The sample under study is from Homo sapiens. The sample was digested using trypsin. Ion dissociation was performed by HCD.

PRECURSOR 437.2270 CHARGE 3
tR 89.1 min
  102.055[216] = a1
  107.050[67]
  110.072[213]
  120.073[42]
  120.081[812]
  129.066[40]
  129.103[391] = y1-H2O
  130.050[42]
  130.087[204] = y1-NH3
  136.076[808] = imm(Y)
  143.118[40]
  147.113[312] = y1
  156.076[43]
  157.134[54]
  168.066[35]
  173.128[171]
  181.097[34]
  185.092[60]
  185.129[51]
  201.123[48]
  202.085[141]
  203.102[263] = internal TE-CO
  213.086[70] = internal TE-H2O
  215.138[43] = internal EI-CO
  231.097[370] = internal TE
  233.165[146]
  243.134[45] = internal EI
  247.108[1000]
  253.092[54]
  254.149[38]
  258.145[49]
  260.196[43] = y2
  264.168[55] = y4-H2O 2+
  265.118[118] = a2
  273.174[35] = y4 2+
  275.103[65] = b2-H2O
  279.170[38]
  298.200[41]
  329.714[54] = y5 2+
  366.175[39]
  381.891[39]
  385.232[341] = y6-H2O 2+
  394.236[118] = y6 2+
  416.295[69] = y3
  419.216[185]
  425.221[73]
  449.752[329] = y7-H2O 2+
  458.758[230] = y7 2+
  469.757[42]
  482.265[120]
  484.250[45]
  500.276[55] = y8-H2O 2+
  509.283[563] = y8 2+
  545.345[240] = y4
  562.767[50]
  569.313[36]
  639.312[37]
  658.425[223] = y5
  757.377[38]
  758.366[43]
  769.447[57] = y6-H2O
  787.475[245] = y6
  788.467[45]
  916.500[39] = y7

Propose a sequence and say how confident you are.
EYTEEIERLK
ID confidence: 99%

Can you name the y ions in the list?
y1, y2, y3, y4, y5, y6, y7 and y8.